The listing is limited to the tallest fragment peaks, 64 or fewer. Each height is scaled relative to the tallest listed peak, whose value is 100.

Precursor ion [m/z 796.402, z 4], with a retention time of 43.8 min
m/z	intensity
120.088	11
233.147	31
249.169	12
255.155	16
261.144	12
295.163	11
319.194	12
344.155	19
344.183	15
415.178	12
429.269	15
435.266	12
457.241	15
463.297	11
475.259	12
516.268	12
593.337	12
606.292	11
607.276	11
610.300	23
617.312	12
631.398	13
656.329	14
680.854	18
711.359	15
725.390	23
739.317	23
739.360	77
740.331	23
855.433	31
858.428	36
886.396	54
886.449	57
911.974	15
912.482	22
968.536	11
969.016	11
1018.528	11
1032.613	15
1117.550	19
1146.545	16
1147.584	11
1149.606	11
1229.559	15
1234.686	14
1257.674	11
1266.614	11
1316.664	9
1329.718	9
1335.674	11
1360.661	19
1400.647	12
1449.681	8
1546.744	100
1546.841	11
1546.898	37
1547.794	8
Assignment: NRNGPAEFPYTLLYPNTSDTKGDAAGITAK (confidence 0.90)
Modifications: none
Explained intensity: 58%
Annotation:
120.088	11	?
233.147	31	?
249.169	12	?
255.155	16	?
261.144	12	b5-H2O²⁺
295.163	11	?
319.194	12	y3
344.155	19	?
344.183	15	?
415.178	12	?
429.269	15	?
435.266	12	?
457.241	15	y10-H2O²⁺
463.297	11	?
475.259	12	int PYTL
516.268	12	y16³⁺
593.337	12	?
606.292	11	?
607.276	11	?
610.300	23	b6
617.312	12	?
631.398	13	y7
656.329	14	?
680.854	18	b12²⁺
711.359	15	a7
725.390	23	y15²⁺
739.317	23	?
739.360	77	b7
740.331	23	?
855.433	31	y17²⁺
858.428	36	y24³⁺
886.396	54	b8
886.449	57	?
911.974	15	y18²⁺
912.482	22	y18²⁺ isotope
968.536	11	y19²⁺
969.016	11	?
1018.528	11	b18²⁺
1032.613	15	y11
1117.550	19	b20-H2O²⁺
1146.545	16	b10
1147.584	11	y12
1149.606	11	?
1229.559	15	b11-H2O
1234.686	14	y13
1257.674	11	?
1266.614	11	?
1316.664	9	?
1329.718	9	?
1335.674	11	y14
1360.661	19	b12
1400.647	12	?
1449.681	8	y15
1546.744	100	y16
1546.841	11	?
1546.898	37	?
1547.794	8	?

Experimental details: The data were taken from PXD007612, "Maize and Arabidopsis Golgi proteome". Species listed for the study: Arabidopsis thaliana and Zea mays. The study compares the proteomes of ER and Golgi membranes isolated by flotation centrifugation from etiolated maize coleoptiles and young Arabidopsis leaves, focusing on cell wall synthesis enzymes. Maize Golgi membranes were further separated by free-flow electrophoresis into fractions to examine how the proteins are distributed across them. Peptides were produced with trypsin as the protease. The mass spectrometer was TripleTOF 5600.